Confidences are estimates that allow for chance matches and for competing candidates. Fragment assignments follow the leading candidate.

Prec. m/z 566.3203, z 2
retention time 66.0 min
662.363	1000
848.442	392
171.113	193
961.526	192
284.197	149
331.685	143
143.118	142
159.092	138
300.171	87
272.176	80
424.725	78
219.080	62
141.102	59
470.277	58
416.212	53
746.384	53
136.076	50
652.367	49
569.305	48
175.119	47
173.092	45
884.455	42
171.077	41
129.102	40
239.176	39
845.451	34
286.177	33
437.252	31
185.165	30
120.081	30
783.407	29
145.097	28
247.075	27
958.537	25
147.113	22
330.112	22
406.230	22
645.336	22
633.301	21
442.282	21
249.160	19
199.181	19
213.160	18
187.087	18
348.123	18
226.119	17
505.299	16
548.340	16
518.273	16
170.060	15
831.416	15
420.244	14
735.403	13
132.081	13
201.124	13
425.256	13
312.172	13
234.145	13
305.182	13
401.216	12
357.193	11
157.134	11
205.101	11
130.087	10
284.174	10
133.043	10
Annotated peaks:
136.076 → Y immonium
143.118 → a2
159.092 → W immonium
171.113 → b2
175.119 → y1
185.165 → VI-28 internal
213.160 → VI internal
226.119 → PQ internal
272.176 → IW-28 internal
284.197 → b3
300.171 → IW internal
331.685 → y5^2
416.212 → y6-17^2
424.725 → y6^2
437.252 → y3
442.282 → a4
470.277 → b4
645.336 → y5-17
662.363 → y5
831.416 → y6-17
848.442 → y6
961.526 → y7
Peptide: AVIWPQYVR, 99%
Modified residues: none
Molecular formula: C55H82N14O12
Precursor mass error: +2.1 ppm
Matched intensity: 73%
Protein match: Growth hormone-inducible transmembrane protein (Ghitm, G3HLR4)
Taxon: Cricetulus griseus
Order not shown by the fragments: A1-V2, P5-Q6, Y7-V8
Probable co-eluting peptide: DMTMFVTASK, 2+, precursor 565.77. Ions: y1 147.113, y2 234.145, b2 247.075, y3 305.182, b3 348.123, y4 406.230, y5 505.299, y6 652.367, y7 783.407, y8 884.455

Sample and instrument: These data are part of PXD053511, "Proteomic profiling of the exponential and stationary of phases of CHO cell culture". Species sampled: Cricetulus griseus. Recorded for this sample: strain: CHO-K1GS (non-antibody producing); material: cell pellet; medium: CD FortiCHO with 4 mM L-glutamine; treatment: cycloheximide before harvest; dose: 100 µg/ml for 5 min; time: 96 h (exponential phase). Cleaved with trypsin. Fragmentation by HCD; spectra measured on Orbitrap Eclipse.